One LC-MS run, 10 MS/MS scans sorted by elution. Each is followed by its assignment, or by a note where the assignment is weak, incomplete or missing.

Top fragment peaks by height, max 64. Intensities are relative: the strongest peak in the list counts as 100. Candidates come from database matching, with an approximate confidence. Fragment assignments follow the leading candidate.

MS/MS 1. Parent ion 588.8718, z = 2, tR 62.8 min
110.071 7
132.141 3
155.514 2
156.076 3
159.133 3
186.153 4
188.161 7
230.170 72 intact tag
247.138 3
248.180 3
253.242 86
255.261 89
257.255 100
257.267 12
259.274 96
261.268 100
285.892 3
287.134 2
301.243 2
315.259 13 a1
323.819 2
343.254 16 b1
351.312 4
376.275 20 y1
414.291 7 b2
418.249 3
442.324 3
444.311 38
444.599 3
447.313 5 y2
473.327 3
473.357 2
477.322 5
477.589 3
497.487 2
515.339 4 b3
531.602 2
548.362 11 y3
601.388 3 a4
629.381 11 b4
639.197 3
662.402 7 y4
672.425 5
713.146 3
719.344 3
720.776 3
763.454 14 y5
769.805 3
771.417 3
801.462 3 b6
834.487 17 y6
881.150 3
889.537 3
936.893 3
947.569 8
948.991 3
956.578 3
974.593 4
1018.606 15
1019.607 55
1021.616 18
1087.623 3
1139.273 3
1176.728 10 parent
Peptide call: (tmt)-LATNTAK(tmt)
Match probability: 0.60
Not ruled out: (tmt)-ALTNTAK(tmt) - 0.10

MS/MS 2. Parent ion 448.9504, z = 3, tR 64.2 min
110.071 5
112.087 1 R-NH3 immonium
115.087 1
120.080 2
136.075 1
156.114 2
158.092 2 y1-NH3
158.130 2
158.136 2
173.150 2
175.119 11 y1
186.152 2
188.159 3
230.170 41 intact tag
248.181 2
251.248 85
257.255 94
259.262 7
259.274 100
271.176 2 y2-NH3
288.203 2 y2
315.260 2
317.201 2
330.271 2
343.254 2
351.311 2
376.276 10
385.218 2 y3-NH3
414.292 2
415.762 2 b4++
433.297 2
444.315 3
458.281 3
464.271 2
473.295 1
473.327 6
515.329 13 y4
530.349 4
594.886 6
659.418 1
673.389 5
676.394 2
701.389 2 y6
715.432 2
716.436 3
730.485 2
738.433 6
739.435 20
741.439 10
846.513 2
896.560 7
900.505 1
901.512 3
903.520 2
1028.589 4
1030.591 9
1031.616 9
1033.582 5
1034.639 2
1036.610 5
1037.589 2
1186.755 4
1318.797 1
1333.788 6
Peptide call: (tmt)-GK(tmt)ADINIR
Match probability: 0.75

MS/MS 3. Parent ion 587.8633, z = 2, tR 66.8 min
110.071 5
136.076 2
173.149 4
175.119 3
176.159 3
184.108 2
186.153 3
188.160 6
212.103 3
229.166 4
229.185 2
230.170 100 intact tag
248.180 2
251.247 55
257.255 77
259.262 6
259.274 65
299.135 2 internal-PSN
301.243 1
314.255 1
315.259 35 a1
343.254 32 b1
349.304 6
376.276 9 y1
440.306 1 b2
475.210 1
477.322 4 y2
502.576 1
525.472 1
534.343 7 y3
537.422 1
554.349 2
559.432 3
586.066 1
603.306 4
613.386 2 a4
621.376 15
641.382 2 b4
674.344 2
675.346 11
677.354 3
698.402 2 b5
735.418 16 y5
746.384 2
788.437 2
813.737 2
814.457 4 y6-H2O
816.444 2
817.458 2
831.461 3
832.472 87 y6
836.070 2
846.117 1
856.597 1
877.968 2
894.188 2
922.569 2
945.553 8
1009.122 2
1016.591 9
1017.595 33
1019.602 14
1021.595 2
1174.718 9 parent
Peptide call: (tmt)-IPSNGTK(tmt)
Match probability: 0.35
Not ruled out: (tmt)-IPNSGTK(tmt) - 0.05

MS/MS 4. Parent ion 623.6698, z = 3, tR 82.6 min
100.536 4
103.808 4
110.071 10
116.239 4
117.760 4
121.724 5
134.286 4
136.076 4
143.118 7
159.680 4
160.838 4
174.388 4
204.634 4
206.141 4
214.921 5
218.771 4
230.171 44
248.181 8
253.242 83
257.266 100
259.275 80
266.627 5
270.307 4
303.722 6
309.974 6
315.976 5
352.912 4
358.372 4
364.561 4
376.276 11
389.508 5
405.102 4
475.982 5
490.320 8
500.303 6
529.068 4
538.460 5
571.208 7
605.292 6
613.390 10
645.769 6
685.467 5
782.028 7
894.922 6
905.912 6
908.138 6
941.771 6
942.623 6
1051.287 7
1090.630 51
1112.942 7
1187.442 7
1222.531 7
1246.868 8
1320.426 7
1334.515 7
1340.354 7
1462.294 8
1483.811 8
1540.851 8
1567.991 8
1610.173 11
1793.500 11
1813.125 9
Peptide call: no reliable match

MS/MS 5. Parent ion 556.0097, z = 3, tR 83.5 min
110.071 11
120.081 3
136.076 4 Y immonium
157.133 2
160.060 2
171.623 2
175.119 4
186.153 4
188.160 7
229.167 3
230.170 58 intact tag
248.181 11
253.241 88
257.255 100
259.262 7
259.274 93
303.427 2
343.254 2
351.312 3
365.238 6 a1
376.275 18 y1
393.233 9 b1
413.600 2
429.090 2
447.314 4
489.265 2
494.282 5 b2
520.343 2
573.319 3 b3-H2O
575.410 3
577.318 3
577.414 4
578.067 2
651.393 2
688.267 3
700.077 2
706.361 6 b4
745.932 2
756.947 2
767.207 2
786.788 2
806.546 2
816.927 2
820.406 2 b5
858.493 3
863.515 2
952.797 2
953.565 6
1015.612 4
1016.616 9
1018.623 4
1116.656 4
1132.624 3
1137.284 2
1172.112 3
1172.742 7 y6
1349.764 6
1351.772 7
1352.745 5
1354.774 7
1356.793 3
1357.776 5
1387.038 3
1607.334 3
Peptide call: (tmt)-YTPDNLK(tmt)K(tmt)
Match probability: 0.80

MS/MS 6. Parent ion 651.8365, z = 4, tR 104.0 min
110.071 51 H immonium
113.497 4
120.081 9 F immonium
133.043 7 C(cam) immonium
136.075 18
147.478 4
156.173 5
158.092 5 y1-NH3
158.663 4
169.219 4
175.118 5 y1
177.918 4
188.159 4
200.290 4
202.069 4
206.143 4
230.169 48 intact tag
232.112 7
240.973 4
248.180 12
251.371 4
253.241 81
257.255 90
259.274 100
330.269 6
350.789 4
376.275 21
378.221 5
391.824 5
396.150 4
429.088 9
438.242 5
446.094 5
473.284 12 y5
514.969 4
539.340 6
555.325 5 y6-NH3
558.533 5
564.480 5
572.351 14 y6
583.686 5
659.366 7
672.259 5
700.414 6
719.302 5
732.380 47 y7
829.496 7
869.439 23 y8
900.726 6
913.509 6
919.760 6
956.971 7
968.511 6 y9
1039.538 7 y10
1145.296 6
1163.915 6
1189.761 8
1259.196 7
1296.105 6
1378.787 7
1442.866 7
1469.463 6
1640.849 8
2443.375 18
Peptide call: (tmt)-FK(tmt)EEPGC(cam)C(cam)VAVHC(cam)VAGLGR
Match probability: 0.90
Calculated monoisotopic mass: 2603.3176 Da
Mass error: -0.3 ppm
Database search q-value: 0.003
Residues whose order the peaks leave open: F1-V9, A15-G18

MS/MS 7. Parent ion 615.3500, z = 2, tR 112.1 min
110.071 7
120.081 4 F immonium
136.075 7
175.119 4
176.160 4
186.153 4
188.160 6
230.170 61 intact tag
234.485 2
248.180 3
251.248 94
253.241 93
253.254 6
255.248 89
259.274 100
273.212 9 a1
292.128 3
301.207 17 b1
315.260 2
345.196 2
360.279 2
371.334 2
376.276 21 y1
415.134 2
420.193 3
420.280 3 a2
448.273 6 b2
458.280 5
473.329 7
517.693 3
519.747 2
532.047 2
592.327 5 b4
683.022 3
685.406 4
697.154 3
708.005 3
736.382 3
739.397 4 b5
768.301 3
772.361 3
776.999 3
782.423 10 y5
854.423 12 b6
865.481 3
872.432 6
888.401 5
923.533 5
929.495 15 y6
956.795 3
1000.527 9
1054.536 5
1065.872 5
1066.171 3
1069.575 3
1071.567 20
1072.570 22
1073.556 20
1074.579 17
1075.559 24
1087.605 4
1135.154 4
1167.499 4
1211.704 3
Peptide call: (tmt)-AFGSFDK(tmt)
Match probability: 0.55

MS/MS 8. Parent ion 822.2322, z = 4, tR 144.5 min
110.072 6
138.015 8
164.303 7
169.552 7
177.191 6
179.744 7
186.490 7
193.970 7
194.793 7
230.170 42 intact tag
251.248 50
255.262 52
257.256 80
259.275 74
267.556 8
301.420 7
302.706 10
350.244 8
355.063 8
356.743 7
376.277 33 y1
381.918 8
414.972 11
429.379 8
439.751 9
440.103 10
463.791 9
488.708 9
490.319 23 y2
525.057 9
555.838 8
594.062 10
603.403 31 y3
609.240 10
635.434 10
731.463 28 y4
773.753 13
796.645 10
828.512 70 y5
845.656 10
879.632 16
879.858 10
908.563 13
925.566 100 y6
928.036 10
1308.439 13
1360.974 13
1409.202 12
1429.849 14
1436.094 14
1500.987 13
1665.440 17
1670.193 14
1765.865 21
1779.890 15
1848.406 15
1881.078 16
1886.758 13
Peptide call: (tmt)-STDK(tmt)SDEK(tmt)DAALTVLVPPQINK(tmt)
Match probability: 0.90
Calculated monoisotopic mass: 3284.9003 Da
Mass error: -0.2 ppm
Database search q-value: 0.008
Residues whose order the peaks leave open: S1-V16

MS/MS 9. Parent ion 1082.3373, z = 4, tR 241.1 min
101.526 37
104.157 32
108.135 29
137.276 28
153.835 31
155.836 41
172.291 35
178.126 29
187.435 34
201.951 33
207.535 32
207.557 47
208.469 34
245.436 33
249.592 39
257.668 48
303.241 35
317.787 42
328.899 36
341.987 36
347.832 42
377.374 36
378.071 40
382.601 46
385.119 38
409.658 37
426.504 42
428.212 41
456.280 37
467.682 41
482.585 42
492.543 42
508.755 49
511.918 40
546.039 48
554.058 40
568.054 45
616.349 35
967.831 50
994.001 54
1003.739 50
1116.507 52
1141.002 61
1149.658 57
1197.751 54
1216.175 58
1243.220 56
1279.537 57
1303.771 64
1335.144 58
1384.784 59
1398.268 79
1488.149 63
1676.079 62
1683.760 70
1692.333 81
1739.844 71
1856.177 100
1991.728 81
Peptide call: no peptide assigned

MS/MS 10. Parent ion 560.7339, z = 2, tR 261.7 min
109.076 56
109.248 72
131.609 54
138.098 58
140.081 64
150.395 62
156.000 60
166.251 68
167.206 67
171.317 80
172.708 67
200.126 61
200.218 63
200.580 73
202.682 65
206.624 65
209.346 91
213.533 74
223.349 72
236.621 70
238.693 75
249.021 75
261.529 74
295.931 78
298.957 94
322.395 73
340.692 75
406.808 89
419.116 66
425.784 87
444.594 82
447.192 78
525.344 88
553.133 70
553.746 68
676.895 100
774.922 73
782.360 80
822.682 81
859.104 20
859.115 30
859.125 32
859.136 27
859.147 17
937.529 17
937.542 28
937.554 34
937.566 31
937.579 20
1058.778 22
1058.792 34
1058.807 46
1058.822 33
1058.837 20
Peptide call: no confident match

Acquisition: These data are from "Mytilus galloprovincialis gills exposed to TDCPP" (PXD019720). The biological material was derived from Mytilus galloprovincialis. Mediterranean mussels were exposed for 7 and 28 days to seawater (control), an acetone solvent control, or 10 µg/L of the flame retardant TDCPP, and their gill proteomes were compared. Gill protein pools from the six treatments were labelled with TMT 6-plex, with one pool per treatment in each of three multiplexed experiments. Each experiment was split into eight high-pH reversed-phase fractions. Recorded for this sample: run type: fraction series; material: gills; mixed conditions: control, solvent control (acetone) and TDCPP 10 µg/L at 7 and 28 days; extract: high pH reversed-phase peptide fraction; fraction: fraction 6. Cleaved with trypsin. MS used: LTQ Orbitrap Elite.